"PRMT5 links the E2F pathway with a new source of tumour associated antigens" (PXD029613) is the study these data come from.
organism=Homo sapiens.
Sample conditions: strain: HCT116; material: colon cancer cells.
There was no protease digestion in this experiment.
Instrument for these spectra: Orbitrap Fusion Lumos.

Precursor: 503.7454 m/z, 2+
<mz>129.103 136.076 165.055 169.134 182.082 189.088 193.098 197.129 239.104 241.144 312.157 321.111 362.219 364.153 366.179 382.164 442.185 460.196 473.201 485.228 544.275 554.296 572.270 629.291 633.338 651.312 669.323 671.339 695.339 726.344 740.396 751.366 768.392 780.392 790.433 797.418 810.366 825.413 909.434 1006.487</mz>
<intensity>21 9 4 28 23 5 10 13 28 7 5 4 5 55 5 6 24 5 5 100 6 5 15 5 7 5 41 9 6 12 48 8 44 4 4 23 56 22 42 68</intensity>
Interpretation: PVDKNDVGY, probability 99%
Formula: C44H67N11O16
Monoisotopic mass: 1005.4767 Da
Precursor error: -0.5 ppm
Share of listed intensity explained: 60%
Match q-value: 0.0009
Protein match: Histone PARylation factor 1 (HPF1, Q9NWY4)
Position in protein: 230-238
Neutral mass: 1005.476 Da
Stretches of unproven order: K4-N5
Explained peaks: 136.076: Imm-Y, 169.134: a2, 182.082: y1, 197.129: b2, 239.104: y2, 312.157: b3, 473.201: int. DKND, 554.296: b5, 651.312: b6-H2O, 669.323: b6, 695.339: y6, 740.396: a7, 751.366: b7-NH3, 768.392: b7, 797.418: a8, 810.366: y7, 825.413: b8, 909.434: y8, 1006.487: prec